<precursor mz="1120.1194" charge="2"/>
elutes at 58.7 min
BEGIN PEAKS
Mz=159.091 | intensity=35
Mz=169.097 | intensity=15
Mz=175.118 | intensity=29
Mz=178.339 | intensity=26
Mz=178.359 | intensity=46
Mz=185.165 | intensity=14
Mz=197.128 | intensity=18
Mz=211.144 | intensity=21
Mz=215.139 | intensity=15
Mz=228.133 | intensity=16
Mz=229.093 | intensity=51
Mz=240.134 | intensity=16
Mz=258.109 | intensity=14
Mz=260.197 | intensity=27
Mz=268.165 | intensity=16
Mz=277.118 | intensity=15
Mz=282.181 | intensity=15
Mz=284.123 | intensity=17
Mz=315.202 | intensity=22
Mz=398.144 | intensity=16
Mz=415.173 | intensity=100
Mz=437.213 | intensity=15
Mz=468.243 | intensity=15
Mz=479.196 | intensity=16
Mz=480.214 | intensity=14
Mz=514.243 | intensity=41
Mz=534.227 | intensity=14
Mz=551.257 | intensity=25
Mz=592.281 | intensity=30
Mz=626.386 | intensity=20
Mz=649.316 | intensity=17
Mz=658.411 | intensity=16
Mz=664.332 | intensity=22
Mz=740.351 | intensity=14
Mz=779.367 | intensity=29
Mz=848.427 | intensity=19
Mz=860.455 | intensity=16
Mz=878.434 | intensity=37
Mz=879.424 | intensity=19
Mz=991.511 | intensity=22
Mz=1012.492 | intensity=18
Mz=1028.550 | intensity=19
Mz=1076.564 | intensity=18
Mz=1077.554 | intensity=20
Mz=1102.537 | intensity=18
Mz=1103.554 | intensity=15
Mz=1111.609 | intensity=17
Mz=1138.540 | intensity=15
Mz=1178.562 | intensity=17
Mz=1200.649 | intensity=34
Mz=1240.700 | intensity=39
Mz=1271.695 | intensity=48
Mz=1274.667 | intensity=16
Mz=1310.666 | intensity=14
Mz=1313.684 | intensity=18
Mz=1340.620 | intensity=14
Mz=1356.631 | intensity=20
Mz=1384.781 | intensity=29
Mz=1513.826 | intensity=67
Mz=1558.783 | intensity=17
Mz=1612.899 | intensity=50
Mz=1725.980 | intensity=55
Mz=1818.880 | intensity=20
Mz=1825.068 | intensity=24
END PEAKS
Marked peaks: y_2 +IK 260.20; y_11 1271.70; y_12 +I 1384.78; y_13 +E 1513.83; y_14 +V 1612.90; y_15 +L 1725.98; y_16 +V 1825.07; b_2 +NN 229.09; b_3 +W 415.17; b_4 +V 514.24; b_3-NH3 398.14; b_15-H2O 2+ 860.46; p-NH3 2+ 1111.61; PAL internal 282.18; immonium W 159.09
Shortlist:
1. NNWVLVEIAC(cam)TRPALELIK (0.90)
PTMs: carbamidomethylation on C10
Molecular formula: C101H167N27O28S
Precursor mass error: +2.1 ppm
Explained intensity: 38%
Bond coverage: 8 of 18

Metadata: In terms of species, the sample is from Arabidopsis thaliana. Proteolysis was carried out with trypsin. The measurements used Orbitrap Fusion Lumos as the mass spectrometer and HCD for fragmentation.